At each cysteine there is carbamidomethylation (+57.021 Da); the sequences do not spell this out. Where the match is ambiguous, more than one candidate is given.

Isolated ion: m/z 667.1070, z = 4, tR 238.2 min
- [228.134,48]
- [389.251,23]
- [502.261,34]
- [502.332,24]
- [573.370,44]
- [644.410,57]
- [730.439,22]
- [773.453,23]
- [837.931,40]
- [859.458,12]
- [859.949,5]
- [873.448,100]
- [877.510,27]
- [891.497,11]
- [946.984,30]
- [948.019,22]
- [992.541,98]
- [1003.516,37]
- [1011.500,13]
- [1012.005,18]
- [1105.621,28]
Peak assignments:
| m/z | ion |
|---|---|
| 228.134 | NL internal |
| 389.251 | y3 |
| 502.332 | y4 |
| 573.370 | y5 |
| 644.410 | y6 |
| 773.453 | y7 |
| 837.931 | b14++ |
| 873.448 | b15++ |
| 946.984 | b16++ |
| 1011.500 | b17++ |
| 1012.005 | b17++ M+1 |
Peptide call: YIERENLGDRFPLAAFEAALLTR
ID confidence: 90%
Precursor error: -1.3 ppm
Intensity explained: 59%
Bond coverage: 7 of 22
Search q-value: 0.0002
Taxon: Pseudomonas putida
Precursor neutral mass: 2664.399 Da
Order not shown by the fragments: Y1-A14, L21-R23

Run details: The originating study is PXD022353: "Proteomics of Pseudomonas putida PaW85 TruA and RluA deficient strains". Sample organism: Pseudomonas putida KT2440. Recorded for this sample: strain: PaW85 (KT2440 isogenic); material: whole cells; genotype: wild type; medium: M9 glucose + casamino acids; time: mid-log phase. Protein cleavage by trypsin. Spectrometer: LTQ Orbitrap XL.